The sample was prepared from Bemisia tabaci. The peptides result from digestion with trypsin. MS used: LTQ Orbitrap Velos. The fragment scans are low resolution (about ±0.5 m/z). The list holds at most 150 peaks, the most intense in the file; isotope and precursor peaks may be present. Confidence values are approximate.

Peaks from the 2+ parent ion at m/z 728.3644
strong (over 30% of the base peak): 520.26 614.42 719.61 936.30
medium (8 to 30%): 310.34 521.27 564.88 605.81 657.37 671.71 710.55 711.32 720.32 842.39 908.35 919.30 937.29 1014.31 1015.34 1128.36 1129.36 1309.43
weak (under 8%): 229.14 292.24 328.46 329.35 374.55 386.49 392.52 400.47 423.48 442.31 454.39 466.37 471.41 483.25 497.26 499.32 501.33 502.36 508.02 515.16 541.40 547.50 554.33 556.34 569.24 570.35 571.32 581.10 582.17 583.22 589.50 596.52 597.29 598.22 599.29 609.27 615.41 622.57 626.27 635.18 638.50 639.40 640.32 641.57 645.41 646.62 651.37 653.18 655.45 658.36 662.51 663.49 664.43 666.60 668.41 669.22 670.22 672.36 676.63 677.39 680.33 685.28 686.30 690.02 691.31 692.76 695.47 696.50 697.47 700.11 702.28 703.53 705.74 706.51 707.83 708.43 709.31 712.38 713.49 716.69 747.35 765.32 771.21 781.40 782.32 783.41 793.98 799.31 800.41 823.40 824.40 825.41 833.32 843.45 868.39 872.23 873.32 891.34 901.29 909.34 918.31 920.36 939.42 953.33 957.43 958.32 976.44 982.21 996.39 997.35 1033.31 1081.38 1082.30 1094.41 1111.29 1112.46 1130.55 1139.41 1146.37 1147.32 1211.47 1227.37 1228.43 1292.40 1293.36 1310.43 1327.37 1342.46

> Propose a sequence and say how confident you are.
IDVNGDNAHPLYK (0.99)

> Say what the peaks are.
y4+ 520.26 | y5+ 657.37 | y7+ 842.39 | y8+ 957.43 | y9+ 1014.31 | y10+ 1128.36 | y12++ 671.71 | b4+ 442.31 | b8+ 799.31 | b9+ 936.30 | b11+ 1146.37 | b12+ 1309.43 | y4-H2O+ 502.36 | y5-H2O+ 639.40 | b6-NH3+ 597.29 | b8-H2O+ 781.40 | b8-NH3+ 782.32 | b9-H2O+ 918.31 | b9-NH3+ 919.30 | a9+ 908.35 | y2+ or b3-H2O+ 310.34 | y10++ or b11-H2O++ 564.88 | y11++ or b6+ 614.42 | prec-H2O++ 719.61 | prec-NH3++ 720.32 | y4+ 13C 521.27 | b6-NH3+ 13C 598.22 | y5+ 13C 658.36 | b8-NH3+ 13C 783.41 | b8+ 13C 800.41 | y7+ 13C 843.45 | b9-NH3+ 13C 920.36 | b9+ 13C 937.29 | y8+ 13C 958.32 | y10+ 13C 1129.36 | b11+ 13C 1147.32 | b12+ 13C 1310.43

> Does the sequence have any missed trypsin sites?
No missed cleavages.

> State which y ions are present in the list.
y4, y5, y7, y8, y9, y10 and y12.

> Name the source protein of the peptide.
Glutathione peroxidase (PHGPX2, A0A0U1XNR8), residues 124 to 136.